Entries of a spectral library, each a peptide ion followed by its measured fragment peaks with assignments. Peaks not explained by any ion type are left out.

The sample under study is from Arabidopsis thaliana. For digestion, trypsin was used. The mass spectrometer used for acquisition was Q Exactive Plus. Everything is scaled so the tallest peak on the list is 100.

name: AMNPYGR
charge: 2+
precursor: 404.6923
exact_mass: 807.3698
mz_values: [70.066, 87.056, 104.053, 136.076, 175.090, 175.119, 203.085, 246.632, 395.203, 492.257, 606.299]
intensity_values: [100, 26, 17, 56, 60, 25, 28, 17, 11, 73, 46]
annotation: ["imm(P)", "imm(N)", "imm(M)", "imm(Y)", "a2", "y1", "b2", "y4^2", "y3", "y4", "y5"]
Chance of being right: 0.98